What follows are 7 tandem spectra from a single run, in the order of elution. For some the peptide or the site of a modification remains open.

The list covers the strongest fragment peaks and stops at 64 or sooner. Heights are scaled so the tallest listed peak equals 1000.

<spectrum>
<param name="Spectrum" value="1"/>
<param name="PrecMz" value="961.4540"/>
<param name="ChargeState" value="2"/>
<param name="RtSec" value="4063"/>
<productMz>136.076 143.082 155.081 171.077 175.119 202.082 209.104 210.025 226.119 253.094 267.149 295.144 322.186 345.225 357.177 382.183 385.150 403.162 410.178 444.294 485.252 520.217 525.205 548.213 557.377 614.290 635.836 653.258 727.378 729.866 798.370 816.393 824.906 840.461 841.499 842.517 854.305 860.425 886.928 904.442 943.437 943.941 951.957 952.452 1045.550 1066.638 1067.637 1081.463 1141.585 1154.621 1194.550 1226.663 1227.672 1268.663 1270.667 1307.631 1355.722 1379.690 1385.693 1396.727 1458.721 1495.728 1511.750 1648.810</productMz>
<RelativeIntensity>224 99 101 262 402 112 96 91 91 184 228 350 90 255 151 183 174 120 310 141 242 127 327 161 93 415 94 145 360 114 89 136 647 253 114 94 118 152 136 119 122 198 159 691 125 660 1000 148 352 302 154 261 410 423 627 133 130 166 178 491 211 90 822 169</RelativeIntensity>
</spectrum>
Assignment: NSAHDQNSNLLIEYFR at M+1
ID confidence: good, 90%
Monoisotopic mass: 1919.9126 Da
Share of listed intensity explained: 51%
Measured neutral mass: 1920.893 Da (M+1 peak)
Annotated peaks:
- 175.119: y1
- 322.186: y2
- 485.252: y3
- 614.290: y4
- 727.378: y5
- 840.461: y6
- 1154.621: y9
- 1268.663: y10
- 1396.727: y11
- 1511.750: y12
- 1648.810: y13
- 824.906: y13 2+
- 860.425: y14 2+
- 202.082: b2
- 410.178: b4
- 525.205: b5
- 653.258: b6
- 1081.463: b10
- 1194.550: b11
- 1307.631: b12
- 1379.690: y11-NH3
- 816.393: y13-NH3 2+
- 382.183: a4
- 951.957: precursor-H2O 2+
- 952.452: precursor-NH3 2+
- 209.104: internal AH
- 253.094: internal HD
- 136.076: Imm-Y

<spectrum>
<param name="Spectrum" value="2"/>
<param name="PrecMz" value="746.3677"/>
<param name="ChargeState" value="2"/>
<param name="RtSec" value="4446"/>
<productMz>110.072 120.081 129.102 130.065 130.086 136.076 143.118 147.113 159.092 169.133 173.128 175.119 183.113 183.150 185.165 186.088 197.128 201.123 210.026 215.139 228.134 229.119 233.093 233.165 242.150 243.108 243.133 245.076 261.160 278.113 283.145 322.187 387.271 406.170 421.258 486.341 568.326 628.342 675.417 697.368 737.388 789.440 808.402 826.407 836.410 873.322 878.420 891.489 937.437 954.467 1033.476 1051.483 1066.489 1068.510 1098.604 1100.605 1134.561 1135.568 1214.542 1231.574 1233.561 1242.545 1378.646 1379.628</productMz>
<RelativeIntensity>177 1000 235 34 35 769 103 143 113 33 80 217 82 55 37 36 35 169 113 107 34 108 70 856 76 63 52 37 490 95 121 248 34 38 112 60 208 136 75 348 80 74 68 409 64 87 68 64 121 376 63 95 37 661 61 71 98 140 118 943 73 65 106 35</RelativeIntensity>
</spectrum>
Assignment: LFYNQEEFVRF
ID confidence: firm, 99%
Monoisotopic mass: 1490.7194 Da
Share of listed intensity explained: 66%
Measured neutral mass: 1490.721 Da
Annotated peaks:
- 322.187: y2
- 421.258: y3
- 568.326: y4
- 697.368: y5
- 826.407: y6
- 954.467: y7
- 1068.510: y8
- 1231.574: y9
- 1378.646: y10
- 261.160: b2
- 808.402: y6-H2O
- 937.437: y7-NH3
- 1051.483: y8-NH3
- 1214.542: y9-NH3
- 233.165: a2
- 243.108: internal NQ
- 278.113: internal YN
- 406.170: internal YNQ
- 120.081: Imm-F
- 136.076: Imm-Y

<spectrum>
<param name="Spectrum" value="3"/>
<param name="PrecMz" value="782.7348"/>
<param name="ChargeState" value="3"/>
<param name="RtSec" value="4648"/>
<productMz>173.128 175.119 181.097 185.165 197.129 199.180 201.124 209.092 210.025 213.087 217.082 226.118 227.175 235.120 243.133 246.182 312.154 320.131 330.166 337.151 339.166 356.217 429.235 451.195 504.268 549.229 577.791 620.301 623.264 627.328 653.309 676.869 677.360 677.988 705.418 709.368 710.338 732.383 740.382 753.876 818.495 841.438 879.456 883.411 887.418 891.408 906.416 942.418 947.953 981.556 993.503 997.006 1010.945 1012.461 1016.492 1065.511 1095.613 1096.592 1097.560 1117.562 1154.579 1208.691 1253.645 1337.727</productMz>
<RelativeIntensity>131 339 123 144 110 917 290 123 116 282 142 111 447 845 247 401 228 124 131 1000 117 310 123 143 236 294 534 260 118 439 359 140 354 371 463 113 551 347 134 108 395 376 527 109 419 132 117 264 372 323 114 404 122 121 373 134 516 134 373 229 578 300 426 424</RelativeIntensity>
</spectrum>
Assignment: Q(deam)PQPNVSELVVGPLPHPSYMR
ID confidence: tentative, 45%
Could also be: QPQPN(deam)VSELVVGPLPHPSYMR [tentative, 40%]; anything else [speculative, 15%]
Measured neutral mass: 2345.183 Da
Annotated peaks under the best match:
- 175.119: y1
- 653.309: y5
- 887.418: y7
- 1097.560: y9
- 1154.579: y10
- 577.791: y10 2+
- 1253.645: y11
- 627.328: y11 2+
- 676.869: y12 2+
- 841.438: y15 2+
- 209.092: b2-H2O
- 337.151: b3-H2O
- 549.229: b5-NH3
- 312.154: internal SEL-H2O
- 330.166: internal SEL
- 429.235: internal VSEL

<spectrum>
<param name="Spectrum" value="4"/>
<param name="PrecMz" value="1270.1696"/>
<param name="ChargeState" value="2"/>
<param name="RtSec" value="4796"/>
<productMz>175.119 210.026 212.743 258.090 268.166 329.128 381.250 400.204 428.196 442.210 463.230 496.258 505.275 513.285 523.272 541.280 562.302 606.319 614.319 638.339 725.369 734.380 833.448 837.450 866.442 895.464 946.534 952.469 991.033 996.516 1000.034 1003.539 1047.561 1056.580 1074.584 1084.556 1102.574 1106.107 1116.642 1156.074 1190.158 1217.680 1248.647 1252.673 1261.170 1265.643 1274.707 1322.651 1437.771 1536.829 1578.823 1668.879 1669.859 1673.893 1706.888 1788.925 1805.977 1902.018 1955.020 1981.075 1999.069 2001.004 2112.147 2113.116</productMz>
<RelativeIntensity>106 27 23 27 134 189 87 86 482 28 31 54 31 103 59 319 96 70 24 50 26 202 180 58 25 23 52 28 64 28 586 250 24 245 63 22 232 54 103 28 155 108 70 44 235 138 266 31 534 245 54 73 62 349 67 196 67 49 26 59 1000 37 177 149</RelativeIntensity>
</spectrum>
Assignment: C(cam)PAVLPIDHVYGTLGIVGATTTQR
ID confidence: firm, 99%
Monoisotopic mass: 2538.3264 Da
Share of listed intensity explained: 91%
Measured neutral mass: 2538.325 Da
Annotated peaks:
- 175.119: y1
- 505.275: y4
- 606.319: y5
- 734.380: y7
- 833.448: y8
- 946.534: y9
- 1003.539: y10
- 1116.642: y11
- 1217.680: y12
- 1274.707: y13
- 1437.771: y14
- 1536.829: y15
- 1673.893: y16
- 837.450: y16 2+
- 1788.925: y17
- 1902.018: y18
- 1999.069: y19
- 1000.034: y19 2+
- 2112.147: y20
- 1056.580: y20 2+
- 1106.107: y21 2+
- 1190.158: y23 2+
- 258.090: b2
- 329.128: b3
- 428.196: b4
- 541.280: b5
- 638.339: b6
- 866.442: b8
- 1102.574: b10
- 1265.643: b11
- 1322.651: b12
- 1706.888: b16
- 1805.977: b17
- 1981.075: y19-H2O
- 991.033: y19-H2O 2+
- 1047.561: y20-H2O 2+
- 523.272: b5-H2O
- 1084.556: b10-H2O
- 400.204: a4
- 513.285: a5
- 1074.584: a10
- 1261.170: precursor-H2O 2+
- 268.166: internal PAV
- 381.250: internal PAVL
- 463.230: internal PIDH
- 562.302: internal PIDHV

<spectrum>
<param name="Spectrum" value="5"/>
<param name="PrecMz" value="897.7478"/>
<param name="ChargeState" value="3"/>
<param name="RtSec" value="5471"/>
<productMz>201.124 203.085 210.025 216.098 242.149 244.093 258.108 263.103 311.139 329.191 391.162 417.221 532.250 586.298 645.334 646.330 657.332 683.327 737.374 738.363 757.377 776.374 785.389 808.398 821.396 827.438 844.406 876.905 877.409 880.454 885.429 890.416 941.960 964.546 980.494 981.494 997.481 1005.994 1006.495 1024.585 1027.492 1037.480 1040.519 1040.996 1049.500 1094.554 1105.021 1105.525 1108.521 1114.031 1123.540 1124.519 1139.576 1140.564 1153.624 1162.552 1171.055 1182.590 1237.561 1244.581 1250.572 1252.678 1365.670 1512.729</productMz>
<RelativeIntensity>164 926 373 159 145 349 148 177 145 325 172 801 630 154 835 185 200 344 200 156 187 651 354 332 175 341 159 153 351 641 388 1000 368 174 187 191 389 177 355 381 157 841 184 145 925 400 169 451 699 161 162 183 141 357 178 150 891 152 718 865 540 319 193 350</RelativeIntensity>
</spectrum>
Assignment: AMFDQSQIQEFKEAFNMIDQNR at M+1
ID confidence: good, 90%
Monoisotopic mass: 2689.2265 Da
Share of listed intensity explained: 67%
Measured neutral mass: 2690.222 Da (M+1 peak)
Annotated peaks:
- 417.221: y3
- 532.250: y4
- 645.334: y5
- 776.374: y6
- 890.416: y7
- 1037.480: y8
- 1108.521: y9
- 1237.561: y10
- 1365.670: y11
- 683.327: y11 2+
- 1512.729: y12
- 821.396: y13 2+
- 885.429: y14 2+
- 941.960: y15 2+
- 1005.994: y16 2+
- 1049.500: y17 2+
- 1171.055: y19 2+
- 1244.581: y20 2+
- 203.085: b2
- 876.905: y14-NH3 2+
- 997.481: y16-NH3 2+
- 1040.519: y17-H2O 2+
- 1040.996: y17-NH3 2+
- 1105.021: y18-NH3 2+
- 1162.552: y19-NH3 2+
- 216.098: internal QS
- 242.149: internal QI
- 244.093: internal DQ
- 258.108: internal QE
- 263.103: internal FD
- 391.162: internal FDQ
- 877.409: y14-NH3 2+ M+1
- 1006.495: y16 2+ M+1
- 1105.525: y18-NH3 2+ M+1

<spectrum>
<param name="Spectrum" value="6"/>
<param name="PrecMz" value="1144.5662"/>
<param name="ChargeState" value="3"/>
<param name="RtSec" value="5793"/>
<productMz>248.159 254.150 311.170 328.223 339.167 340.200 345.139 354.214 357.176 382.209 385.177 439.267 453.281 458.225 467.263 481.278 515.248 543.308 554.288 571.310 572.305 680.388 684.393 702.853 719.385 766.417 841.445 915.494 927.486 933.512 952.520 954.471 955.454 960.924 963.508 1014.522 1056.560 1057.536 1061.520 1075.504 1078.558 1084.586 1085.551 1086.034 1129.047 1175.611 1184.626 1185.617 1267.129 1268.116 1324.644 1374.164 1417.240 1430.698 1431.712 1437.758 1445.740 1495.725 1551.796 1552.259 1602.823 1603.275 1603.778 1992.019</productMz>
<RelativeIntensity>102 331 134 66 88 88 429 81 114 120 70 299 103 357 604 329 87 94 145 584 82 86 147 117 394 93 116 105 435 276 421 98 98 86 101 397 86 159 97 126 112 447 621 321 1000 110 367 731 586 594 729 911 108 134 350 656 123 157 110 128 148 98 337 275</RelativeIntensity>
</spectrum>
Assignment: LITNEIVDYISGGGFSNVFPRPSYQEEAVTK at M+1
ID confidence: good, 90%
Monoisotopic mass: 3429.7093 Da
Share of listed intensity explained: 38%
Measured neutral mass: 3430.677 Da (M+1 peak)
Annotated peaks:
- 248.159: y2
- 702.853: y12 2+
- 1551.796: y13
- 1085.551: y20 2+
- 1129.047: y21 2+
- 1267.129: y23 2+
- 1324.644: y24 2+
- 1374.164: y25 2+
- 1430.698: y26 2+
- 1552.259: y28 2+
- 328.223: b3
- 571.310: b5
- 684.393: b6
- 554.288: b5-NH3
- 339.167: internal NEI-H2O
- 345.139: internal TNE
- 357.176: internal NEI
- 458.225: internal ITNE

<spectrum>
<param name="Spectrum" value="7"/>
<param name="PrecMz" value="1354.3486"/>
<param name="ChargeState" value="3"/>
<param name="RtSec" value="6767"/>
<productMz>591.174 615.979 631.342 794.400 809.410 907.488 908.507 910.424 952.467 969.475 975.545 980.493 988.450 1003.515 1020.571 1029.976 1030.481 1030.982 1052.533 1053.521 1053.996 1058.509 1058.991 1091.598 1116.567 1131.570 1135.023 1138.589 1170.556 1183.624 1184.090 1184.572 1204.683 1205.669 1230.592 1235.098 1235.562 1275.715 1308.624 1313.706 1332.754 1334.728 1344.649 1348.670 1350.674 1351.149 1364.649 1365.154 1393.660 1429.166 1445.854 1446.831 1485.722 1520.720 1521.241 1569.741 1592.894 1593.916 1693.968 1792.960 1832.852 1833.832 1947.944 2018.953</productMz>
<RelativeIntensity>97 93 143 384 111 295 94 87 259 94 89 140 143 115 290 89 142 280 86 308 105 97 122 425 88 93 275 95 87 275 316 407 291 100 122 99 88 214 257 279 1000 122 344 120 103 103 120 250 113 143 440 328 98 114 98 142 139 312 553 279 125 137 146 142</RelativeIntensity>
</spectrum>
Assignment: LMEDLDRN(deam)KDQEVNFQEYVTFLGALALIYNEALKG
ID confidence: tentative, 40%
Could also be: LMEDLDRNKDQEVN(deam)FQEYVTFLGALALIYNEALKG [speculative, 20%]; LMEDLDRNKDQEVNFQ(deam)EYVTFLGALALIYNEALKG [speculative, 15%]; LMEDLDRNKDQ(deam)EVNFQEYVTFLGALALIYNEALKG [speculative, 15%]
Measured neutral mass: 4060.024 Da
Annotated peaks under the best match:
- 631.342: y6
- 794.400: y7
- 907.488: y8
- 1020.571: y9
- 1091.598: y10
- 1204.683: y11
- 1275.715: y12
- 1332.754: y13
- 1445.854: y14
- 1592.894: y15
- 1693.968: y16
- 988.450: b8
- 1135.023: b18 2+
- 1308.624: b21 2+
- 1365.154: b22 2+
- 1393.660: b23 2+
- 1429.166: b24 2+
- 1485.722: b25 2+
- 1521.241: b26 2+
- 1569.741: b13-H2O
- 1348.670: precursor-NH3 3+

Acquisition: The sample derives from Homo sapiens. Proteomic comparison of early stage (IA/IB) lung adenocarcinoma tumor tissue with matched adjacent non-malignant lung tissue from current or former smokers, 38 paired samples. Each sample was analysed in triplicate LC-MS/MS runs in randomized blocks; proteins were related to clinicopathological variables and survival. Conditions of this sample: material: lung tissue; clinical group: lung adenocarcinoma tumor; method: nanoLC-MS/MS, Q Exactive Plus, data-dependent, label-free. Precursors were fragmented using HCD.